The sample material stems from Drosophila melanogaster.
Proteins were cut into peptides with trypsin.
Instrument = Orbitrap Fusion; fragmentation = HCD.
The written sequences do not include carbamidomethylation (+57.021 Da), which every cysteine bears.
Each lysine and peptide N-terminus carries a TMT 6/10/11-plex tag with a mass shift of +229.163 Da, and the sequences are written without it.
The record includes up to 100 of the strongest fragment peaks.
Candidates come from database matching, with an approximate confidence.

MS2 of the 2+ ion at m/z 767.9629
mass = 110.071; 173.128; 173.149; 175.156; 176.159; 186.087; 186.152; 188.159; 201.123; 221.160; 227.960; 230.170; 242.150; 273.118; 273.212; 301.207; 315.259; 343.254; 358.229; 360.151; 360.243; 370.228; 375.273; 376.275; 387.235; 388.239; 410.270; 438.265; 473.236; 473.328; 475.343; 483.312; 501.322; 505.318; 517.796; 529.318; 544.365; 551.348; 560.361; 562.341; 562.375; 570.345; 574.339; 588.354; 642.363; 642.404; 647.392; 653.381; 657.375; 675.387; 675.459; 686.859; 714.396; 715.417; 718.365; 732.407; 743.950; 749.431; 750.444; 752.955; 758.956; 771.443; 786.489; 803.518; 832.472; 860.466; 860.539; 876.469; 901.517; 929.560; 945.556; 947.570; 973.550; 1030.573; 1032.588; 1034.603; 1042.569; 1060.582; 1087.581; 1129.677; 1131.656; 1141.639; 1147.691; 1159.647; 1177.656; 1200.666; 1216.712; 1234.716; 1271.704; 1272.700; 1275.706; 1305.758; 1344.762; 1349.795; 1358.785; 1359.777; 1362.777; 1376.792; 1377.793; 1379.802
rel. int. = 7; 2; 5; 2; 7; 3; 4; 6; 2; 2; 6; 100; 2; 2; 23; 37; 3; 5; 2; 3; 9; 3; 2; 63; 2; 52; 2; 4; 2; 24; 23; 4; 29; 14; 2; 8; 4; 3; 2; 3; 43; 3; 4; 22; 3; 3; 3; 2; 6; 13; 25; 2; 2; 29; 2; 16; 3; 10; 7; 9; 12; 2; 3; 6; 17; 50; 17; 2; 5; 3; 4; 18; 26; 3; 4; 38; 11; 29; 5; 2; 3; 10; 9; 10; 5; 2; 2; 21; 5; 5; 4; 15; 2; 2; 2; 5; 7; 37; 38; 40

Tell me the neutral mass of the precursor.
Using (m/z − 1.00728) × 2, the mass is 1533.911 Da.

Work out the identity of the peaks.
internal-SI-CO = 173.128; internal-GQ = 186.087; internal-SI = 201.123; whole tag = 230.170; internal-QL = 242.150; internal-SGQ = 273.118; a1 = 273.212; b1 = 301.207; internal-SSGQ = 360.151; a2 = 360.243; b2-H2O = 370.228; y1 = 376.275; b2 = 388.239; a3 = 473.328; y2 = 475.343; b3-H2O = 483.312; b3 = 501.322; y3-H2O = 544.365; a4 = 560.361; y3 = 562.375; b4-H2O = 570.345; b4 = 588.354; a5 = 647.392; b5-H2O = 657.375; b5 = 675.387; y4 = 675.459; b6-H2O = 714.396; b6 = 732.407; parent-H2O 2+ = 758.956; y5-NH3 = 786.489; y5 = 803.518; a7 = 832.472; b7 = 860.466; y6 = 860.539; y7-H2O = 929.560; a8 = 945.556; y7 = 947.570; b8 = 973.550; a9 = 1032.588; y8 = 1034.603; b9-H2O = 1042.569; b9 = 1060.582; y9-H2O = 1129.677; a10 = 1131.656; b10-H2O = 1141.639; y9 = 1147.691; b10 = 1159.647; y10-H2O = 1216.712; y10 = 1234.716

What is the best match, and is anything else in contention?
ASISSGQLSVK
Reliability: 99%